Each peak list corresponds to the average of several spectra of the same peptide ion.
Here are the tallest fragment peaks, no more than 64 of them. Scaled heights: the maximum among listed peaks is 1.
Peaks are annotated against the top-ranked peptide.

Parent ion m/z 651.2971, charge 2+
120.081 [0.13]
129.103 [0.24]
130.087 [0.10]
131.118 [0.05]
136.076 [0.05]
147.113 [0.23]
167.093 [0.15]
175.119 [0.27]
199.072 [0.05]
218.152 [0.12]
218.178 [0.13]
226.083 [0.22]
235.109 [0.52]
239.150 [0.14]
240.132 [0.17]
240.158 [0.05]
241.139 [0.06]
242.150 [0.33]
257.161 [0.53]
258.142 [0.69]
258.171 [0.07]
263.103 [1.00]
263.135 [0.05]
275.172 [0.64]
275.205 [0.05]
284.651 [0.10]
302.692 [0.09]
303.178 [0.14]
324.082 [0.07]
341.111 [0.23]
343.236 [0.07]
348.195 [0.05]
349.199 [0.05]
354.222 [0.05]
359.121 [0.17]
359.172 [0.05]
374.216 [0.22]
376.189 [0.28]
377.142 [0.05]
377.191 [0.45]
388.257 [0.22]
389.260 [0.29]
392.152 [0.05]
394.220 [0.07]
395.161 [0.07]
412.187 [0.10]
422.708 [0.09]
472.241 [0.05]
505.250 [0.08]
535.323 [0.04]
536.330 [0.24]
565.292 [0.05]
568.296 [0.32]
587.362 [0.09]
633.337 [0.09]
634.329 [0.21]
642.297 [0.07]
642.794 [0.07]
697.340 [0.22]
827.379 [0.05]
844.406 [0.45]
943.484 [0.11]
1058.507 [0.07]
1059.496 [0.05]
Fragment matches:
| m/z | ion |
|---|---|
| 175.119 | y1 +R |
| 303.178 | y3 +GA |
| 374.216 | y4 +A |
| 568.296 | y5 +H[Carbamidomethyl] |
| 284.651 | y5^2 |
| 697.340 | y6 +E |
| 844.406 | y7 +F |
| 422.708 | y7^2 |
| 943.484 | y8 +V |
| 472.241 | y8^2 |
| 1058.507 | y9 +D |
| 359.121 | b3 +END |
| 827.379 | y7-17 |
| 226.083 | b2-18 |
| 341.111 | b3-18 |
| 642.297 | precursor-18^2 |
| 376.189 | VFE internal |
| 120.081 | immonium F |
| 642.794 | precursor-18^2 13C |
| 1059.496 | y9 13C |
Matches:
* ENDVFEH[Carbamidomethyl]AGAR, 99%
Theoretical neutral mass: 1300.5796 Da
Share of listed intensity explained: 29%

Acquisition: The sample under study is from Escherichia coli. Which fragmentation method? HCD.